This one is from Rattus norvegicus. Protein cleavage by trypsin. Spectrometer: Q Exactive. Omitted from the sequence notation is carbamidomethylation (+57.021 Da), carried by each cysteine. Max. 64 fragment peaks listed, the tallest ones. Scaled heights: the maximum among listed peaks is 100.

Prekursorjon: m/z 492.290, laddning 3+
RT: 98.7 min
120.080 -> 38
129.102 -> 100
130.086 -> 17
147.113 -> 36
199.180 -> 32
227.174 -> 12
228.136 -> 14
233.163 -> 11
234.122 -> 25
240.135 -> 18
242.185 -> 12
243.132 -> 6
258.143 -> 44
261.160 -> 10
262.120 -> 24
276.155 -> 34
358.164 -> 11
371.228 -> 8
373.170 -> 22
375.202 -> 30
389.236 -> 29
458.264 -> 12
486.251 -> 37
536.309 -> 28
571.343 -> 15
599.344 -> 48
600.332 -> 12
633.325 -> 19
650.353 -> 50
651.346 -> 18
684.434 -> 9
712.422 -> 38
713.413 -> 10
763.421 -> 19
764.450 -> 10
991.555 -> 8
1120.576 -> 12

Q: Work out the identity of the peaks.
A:
* 147.113 = y(1)
* 276.155 = y(2)
* 389.236 = y(3)
* 536.309 = y(4)
* 650.353 = y(5)
* 763.421 = y(6)
* 991.555 = y(8)
* 1120.576 = y(9)
* 227.174 = b(2)
* 599.344 = b(5)
* 712.422 = b(6)
* 129.102 = y(1)-H2O
* 130.086 = y(1)-NH3
* 258.143 = y(2)-H2O
* 371.228 = y(3)-H2O
* 633.325 = y(5)-NH3
* 199.180 = a(2)
* 571.343 = a(5)
* 228.136 = int LN
* 233.163 = int FL-CO
* 234.122 = int NF-CO
* 242.185 = int LK
* 243.132 = int LE
* 261.160 = int FL
* 262.120 = int NF
* 373.170 = int KED
* 375.202 = int LNF
* 486.251 = int LKED
* 120.080 = imm(F)

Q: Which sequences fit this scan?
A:
#1 ILKEDILNFLEK (prob. 0.90)

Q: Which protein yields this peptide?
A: Dihydrolipoamide acetyltransferase component of pyruvate dehydrogenase complex (Dbt, F7EMY8), residues 200 to 211.